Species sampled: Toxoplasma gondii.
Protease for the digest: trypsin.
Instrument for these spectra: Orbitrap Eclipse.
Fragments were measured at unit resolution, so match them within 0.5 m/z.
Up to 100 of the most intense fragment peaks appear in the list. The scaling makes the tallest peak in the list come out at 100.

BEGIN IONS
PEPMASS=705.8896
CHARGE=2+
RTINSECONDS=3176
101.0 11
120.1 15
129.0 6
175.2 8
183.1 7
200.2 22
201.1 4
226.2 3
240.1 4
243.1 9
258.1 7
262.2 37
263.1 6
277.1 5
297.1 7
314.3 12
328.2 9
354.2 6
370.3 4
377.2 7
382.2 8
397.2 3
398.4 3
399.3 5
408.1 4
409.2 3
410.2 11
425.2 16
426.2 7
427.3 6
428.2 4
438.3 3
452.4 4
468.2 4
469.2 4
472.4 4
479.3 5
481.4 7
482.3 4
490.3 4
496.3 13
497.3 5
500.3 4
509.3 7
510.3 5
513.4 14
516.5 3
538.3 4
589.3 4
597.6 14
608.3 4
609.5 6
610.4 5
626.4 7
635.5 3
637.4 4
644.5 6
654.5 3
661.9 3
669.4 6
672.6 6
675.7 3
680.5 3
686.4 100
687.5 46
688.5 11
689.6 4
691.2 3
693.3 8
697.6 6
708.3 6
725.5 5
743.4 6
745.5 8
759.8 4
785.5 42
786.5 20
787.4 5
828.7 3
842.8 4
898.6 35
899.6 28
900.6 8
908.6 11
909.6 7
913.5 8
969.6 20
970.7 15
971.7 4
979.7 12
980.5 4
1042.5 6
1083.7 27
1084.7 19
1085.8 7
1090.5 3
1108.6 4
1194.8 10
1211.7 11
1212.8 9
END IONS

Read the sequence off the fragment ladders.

The 2+ precursor ion, m/z 705.8896, has neutral mass 1409.765 Da.

Starting from water plus a proton (19.018), the y series reads from the C-terminus:
y1 175.2: +156.2 = R
y2 262.2: +87.0 = S
y3 377.2: +115.0 = D
y4 490.3: +113.1 = L/I
y5 589.3: +99.0 = V
y6 686.4: +97.1 = P
y7 785.5: +99.1 = V
y8 898.6: +113.1 = L/I
y9 969.6: +71.0 = A
y10 1083.7: +114.1 = N
y11 1211.7: +128.0 = K/Q
Step from the last y ion to MH+: 199.1 = a gap (could be A + K/Q, in either order)

b ladder (N-terminus first), start = proton (1.007):
b2 200.2: +199.2 = a gap (could be A + K/Q, in either order)
b3 328.2: +128.0 = K/Q
b5 513.4: +185.2 = a gap (could be A + N, or G + K/Q, in either order)
b6 626.4: +113.0 = L/I
b7 725.5: +99.1 = V

So far the sequence reads (199.2 Da)(K/Q)NALVPVLDSR, with masses in place of the unread parts. Leu and Ile weigh the same, so both are written L.

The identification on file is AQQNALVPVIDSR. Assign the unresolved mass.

- AQ: calculated 199.096, observed 199.2
Whole peptide: calculated 1409.763 Da, measured 1409.765.

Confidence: secure, 99%
Fragment ions:
175.2	y1 +R
262.2	y2 +S
377.2	y3 +D
490.3	y4 +I
589.3	y5 +V
686.4	y6 +P
785.5	y7 +V
898.6	y8 +L
969.6	y9 +A
1083.7	y10 +N
1211.7	y11 +Q
200.2	b2 +AQ
328.2	b3 +Q
513.4	b5 +NA
626.4	b6 +L
725.5	b7 +V
597.6	y11-H2O²⁺
183.1	b2-NH3
425.2	b4-NH3
496.3	b5-NH3
608.3	b6-H2O
497.3	b5-NH3 13C
687.5	y6 13C
786.5	y7 13C
970.7	y9 13C
1084.7	y10 13C
1212.8	y11 13C